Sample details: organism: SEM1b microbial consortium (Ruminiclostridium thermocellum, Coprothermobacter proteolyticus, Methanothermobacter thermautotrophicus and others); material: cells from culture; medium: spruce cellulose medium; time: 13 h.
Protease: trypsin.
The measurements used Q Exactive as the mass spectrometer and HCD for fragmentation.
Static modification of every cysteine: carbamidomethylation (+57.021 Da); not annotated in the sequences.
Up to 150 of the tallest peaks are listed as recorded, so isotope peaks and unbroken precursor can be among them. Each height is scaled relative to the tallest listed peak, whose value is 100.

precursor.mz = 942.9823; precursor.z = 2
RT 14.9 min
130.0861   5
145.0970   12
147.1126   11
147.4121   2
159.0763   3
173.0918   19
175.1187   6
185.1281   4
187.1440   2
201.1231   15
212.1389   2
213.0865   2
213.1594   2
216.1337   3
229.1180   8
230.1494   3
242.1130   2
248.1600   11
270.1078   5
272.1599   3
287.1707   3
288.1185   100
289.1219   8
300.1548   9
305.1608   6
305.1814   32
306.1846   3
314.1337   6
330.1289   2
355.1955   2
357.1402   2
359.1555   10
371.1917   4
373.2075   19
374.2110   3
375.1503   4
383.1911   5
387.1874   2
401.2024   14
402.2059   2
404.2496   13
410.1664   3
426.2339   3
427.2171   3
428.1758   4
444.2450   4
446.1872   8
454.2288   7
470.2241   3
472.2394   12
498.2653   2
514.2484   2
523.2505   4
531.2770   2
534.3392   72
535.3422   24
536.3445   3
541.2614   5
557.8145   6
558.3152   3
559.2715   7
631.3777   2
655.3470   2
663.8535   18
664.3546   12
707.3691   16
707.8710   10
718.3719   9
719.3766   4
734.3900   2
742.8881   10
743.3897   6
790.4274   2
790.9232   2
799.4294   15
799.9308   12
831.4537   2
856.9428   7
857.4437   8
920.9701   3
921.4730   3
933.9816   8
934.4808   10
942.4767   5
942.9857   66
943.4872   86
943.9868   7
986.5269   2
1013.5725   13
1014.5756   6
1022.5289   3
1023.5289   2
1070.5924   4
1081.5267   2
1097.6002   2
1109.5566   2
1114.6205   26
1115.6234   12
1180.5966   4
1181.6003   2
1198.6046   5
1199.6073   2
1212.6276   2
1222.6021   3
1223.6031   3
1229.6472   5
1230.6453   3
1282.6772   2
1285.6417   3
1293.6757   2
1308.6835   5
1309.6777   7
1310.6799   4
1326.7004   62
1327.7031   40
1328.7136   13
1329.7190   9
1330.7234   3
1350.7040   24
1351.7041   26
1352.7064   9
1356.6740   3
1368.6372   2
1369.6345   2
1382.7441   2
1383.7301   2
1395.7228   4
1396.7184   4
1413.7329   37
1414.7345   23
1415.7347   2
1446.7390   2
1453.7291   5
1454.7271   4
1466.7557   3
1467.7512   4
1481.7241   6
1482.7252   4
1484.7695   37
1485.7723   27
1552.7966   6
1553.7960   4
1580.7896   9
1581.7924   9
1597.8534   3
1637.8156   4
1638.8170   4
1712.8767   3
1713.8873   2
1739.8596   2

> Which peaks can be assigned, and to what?
mz,ion
130.0861,y1-NH3
145.0970,a2
147.1126,y1
159.0763,int. AS
173.0918,b2
185.1281,int. IA
201.1231,int. DI-CO
213.0865,int. PD
213.1594,int. IV
229.1180,int. DI
230.1494,y2-H2O
248.1600,y2
270.1078,b3-H2O
272.1599,int. IAS
287.1707,y3-H2O
288.1185,b3
289.1219,b3 iso1
300.1548,int. ADI
305.1814,y3
306.1846,y3 iso1
314.1337,int. PDT
371.1917,int. ADIA
373.2075,a4
374.2110,a4 iso1
383.1911,b4-H2O
387.1874,int. DIAS
401.2024,b4
402.2059,b4 iso1
404.2496,y4
444.2450,a5
454.2288,b5-H2O
472.2394,b5
531.2770,a6
541.2614,b6-H2O
557.8145,y10²⁺
558.3152,y10²⁺ iso1
559.2715,b6
631.3777,y6
663.8535,y12²⁺
664.3546,y12²⁺ iso1
707.3691,y13²⁺
707.8710,y13²⁺ iso1
742.8881,y14²⁺
743.3897,y14²⁺ iso1
790.4274,y15-H2O²⁺
790.9232,y15-H2O²⁺ iso1
799.4294,y15²⁺
799.9308,y15²⁺ iso1
856.9428,y16²⁺
857.4437,y16²⁺ iso1
933.9816,prec-H2O²⁺
934.4808,prec-NH3²⁺
942.9857,prec²⁺
943.4872,prec²⁺ iso1
943.9868,prec²⁺ iso2
1013.5725,y9
1014.5756,y9 iso1
1097.6002,y10-NH3
1114.6205,y10
1115.6234,y10 iso1
1212.6276,y11-NH3
1229.6472,y11
1230.6453,y11 iso1
1308.6835,y12-H2O
1309.6777,y12-NH3
1310.6799,y12-NH3 iso1
1326.7004,y12
1327.7031,y12 iso1
1328.7136,y12 iso2
1329.7190,y12 iso3
1368.6372,b13
1369.6345,b13 iso1
1395.7228,y13-H2O
1396.7184,y13-H2O iso1
1413.7329,y13
1414.7345,y13 iso1
1415.7347,y13 iso2
1453.7291,a14
1454.7271,a14 iso1
1466.7557,y14-H2O
1467.7512,y14-NH3
1481.7241,b14
1482.7252,b14 iso1
1484.7695,y14
1485.7723,y14 iso1
1552.7966,a15
1553.7960,a15 iso1
1580.7896,b15
1581.7924,b15 iso1
1597.8534,y15
1637.8156,b16
1638.8170,b16 iso1
1712.8767,y16
1713.8873,y16 iso1

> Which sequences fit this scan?
TADIASPDTPRENIVGTK
Probability correct: 90%

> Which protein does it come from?
3-isopropylmalate dehydrogenase (leuB, A3DHI2, Acetivibrio thermocellus), residues 334 to 351.

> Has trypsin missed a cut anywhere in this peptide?
Missed cleavages: 1; C-terminal to R11.

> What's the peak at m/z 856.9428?
m/z 856.9428: y16²⁺, the last 16 residues (DIASPDTPRENIVGTK), charge 2+.

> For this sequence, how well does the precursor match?
The m/z calculates to 942.9867, so the error is -4.7 ppm.